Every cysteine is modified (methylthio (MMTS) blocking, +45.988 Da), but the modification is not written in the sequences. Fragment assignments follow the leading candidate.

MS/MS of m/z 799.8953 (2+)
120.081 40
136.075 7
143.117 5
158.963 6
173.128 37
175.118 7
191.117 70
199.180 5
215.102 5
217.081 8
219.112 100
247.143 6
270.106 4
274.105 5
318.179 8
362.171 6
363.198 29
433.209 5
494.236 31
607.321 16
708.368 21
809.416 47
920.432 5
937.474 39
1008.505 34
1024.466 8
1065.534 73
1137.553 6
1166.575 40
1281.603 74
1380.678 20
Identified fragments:
- 175.118: y1 +R
- 363.198: y3 +ST
- 494.236: y4 +M
- 607.321: y5 +I
- 708.368: y6 +T
- 809.416: y7 +T
- 937.474: y8 +Q
- 1008.505: y9 +A
- 1065.534: y10 +G
- 1166.575: y11 +T
- 1281.603: y12 +D
- 1380.678: y13 +V
- 219.112: b2 +AF
- 318.179: b3 +V
- 433.209: b4 +D
- 191.117: a2
- 215.102: VD internal
- 217.081: DT internal
- 247.143: FV internal
- 274.105: DTG internal
- 362.171: FVD internal
- 120.081: Imm-F
Shortlist:
1. AFVDTGAQTTIMSTR	99%
Modified residues: none
Precursor error: -0.6 ppm
Explained intensity: 89%
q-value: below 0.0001
Source protein: DNA damage-inducible protein 1 (DDI1, P40087)
Location: 217-231
Measured neutral mass: 1597.776 Da
Order not fixed by the main ion series: A1-F2, S13-T14

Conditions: The origin of the sample is Saccharomyces cerevisiae. Experimental condition: material: whole cell lysate, affinity pulldown eluate; medium: YPD; time: mid-exponential phase. enzyme=trypsin. MS used: Q Exactive.